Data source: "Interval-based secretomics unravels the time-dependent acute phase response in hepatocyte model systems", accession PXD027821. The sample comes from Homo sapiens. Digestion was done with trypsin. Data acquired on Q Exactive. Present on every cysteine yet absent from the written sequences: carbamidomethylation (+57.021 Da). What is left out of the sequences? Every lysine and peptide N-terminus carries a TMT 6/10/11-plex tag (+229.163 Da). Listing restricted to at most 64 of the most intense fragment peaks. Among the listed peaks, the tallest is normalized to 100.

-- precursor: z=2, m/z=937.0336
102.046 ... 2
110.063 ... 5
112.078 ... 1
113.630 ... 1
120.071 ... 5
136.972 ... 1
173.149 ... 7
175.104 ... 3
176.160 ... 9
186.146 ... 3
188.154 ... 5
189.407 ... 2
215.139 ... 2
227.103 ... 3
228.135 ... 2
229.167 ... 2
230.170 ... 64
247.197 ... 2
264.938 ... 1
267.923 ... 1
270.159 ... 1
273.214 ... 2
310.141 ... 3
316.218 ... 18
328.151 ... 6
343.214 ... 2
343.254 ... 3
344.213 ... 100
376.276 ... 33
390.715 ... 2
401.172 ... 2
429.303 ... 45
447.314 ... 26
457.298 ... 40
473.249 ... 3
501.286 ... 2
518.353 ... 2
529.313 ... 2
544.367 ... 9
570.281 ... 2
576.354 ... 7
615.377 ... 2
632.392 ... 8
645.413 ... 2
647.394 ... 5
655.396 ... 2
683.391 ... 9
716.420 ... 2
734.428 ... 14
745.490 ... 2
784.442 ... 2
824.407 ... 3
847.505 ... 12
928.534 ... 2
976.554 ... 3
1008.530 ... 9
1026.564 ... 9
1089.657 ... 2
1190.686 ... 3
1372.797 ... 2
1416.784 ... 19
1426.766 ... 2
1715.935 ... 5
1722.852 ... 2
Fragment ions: [(376.276, "y(1) +K"), (447.314, "y(2) +A"), (576.354, "y(3) +E"), (647.394, "y(4) +A"), (734.428, "y(5) +S"), (847.505, "y(6) +L"), (976.554, "y(7) +E"), (1190.686, "y(9) +TL"), (1416.784, "y(11) +PE"), (344.213, "b(1) +N"), (457.298, "b(2) +I"), (683.391, "b(4) +PE"), (784.442, "b(5) +T"), (1026.564, "b(7) +LE"), (1426.766, "b(11)"), (716.420, "y(5)-H2O"), (316.218, "a(1)"), (429.303, "a(2)"), (655.396, "a(4)"), (928.534, "precursor-NH3++"), (215.139, "int(TL)"), (227.103, "int(PE)"), (310.141, "int(PET-H2O)"), (328.151, "int(PET)"), (570.281, "int(PETLE)"), (230.170, "whole tag")]
Likeliest peptide: NIPETLELSAEAK
Chance of being right: 99%
PTMs: only the fixed ones; Chemical formula: C77[13C]8H143N17[15N]2O27; Monoisotopic mass: 1872.0610 Da; Error: -4.5 ppm; Intensity explained: 79%; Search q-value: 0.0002; Protein match: RNA-binding protein 33 (RBM33, Q96EV2); Location: 241-253; Taxon: Homo sapiens; Measured neutral mass: 1872.053 Da; Residues the ladder does not order: P3-E4